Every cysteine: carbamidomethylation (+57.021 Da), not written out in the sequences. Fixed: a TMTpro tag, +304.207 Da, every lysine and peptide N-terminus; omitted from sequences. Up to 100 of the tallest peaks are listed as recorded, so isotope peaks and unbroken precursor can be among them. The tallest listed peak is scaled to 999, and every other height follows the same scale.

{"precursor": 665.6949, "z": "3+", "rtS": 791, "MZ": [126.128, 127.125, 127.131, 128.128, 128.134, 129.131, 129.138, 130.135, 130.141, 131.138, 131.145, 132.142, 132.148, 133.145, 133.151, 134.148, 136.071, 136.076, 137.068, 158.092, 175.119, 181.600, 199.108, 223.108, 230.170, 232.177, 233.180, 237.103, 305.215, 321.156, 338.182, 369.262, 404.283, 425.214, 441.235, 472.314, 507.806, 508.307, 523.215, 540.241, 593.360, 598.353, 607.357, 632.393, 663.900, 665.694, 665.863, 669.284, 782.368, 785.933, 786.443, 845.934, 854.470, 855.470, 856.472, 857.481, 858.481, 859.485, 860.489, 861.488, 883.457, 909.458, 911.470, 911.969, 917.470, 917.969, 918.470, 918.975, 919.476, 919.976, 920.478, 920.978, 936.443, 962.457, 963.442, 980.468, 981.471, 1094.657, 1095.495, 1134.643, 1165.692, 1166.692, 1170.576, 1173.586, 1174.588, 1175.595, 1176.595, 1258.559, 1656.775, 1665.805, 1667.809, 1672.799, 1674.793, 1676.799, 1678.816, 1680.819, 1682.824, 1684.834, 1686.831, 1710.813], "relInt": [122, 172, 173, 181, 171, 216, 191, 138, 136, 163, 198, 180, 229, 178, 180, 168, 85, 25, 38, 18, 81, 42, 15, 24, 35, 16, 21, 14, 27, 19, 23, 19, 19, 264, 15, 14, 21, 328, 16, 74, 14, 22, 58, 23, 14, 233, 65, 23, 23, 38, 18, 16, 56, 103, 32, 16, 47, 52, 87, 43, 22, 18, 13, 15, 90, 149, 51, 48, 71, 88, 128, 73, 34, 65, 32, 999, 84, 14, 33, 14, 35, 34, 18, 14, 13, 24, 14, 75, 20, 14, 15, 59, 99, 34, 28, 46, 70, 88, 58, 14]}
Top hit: KYDPTIEDSYR
Posterior probability: 99%
Competing matches: none
PTMs: only the fixed ones
Elemental formula: C77[13C]14H141N17[15N]4O28
Monoisotopic mass: 1994.0606 Da
Backbone bonds with an ion: 9 of 10
Specificity: one end was not made by the enzyme
Order taken from the database: P4-T5
Annotation: y1 at 175.119; y2 at 338.182; y3 at 425.214; y4 at 540.241; y5 at 669.284; y6 at 782.368; y8 at 980.468; y9 at 1095.495; y10 at 1258.559; b1^2+ at 369.262; b3^2+ at 508.307; b5^2+ at 607.357; b6^2+ at 663.900; b8^2+ at 785.933; y1-NH3 at 158.092; y2-NH3 at 321.156; y4-NH3 at 523.215; y8-H2O at 962.457; y8-NH3 at 963.442; b4-H2O at 1094.657; b5-H2O^2+ at 598.353; parent^3+ at 665.694; internal PT at 199.108; internal PTIE at 441.235; immonium Y at 136.076; tag ion at 305.215; reporter at 126.128; reporter at 127.125; reporter at 127.131; reporter at 128.128; reporter at 128.134; reporter at 129.131; reporter at 129.138; reporter at 130.135; reporter at 130.141; reporter at 131.138; reporter at 131.145; reporter at 132.142; reporter at 132.148; reporter at 133.145; reporter at 133.151; reporter at 134.148; y8 isotope at 981.471

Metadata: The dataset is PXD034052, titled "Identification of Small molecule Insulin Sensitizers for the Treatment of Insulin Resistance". The sample analysed here came from Mus musculus. The sample: multiplex: pooled TMTpro-16plex channels of mixed experimental conditions. Protease: trypsin. Data were collected with HCD fragmentation on Orbitrap Eclipse.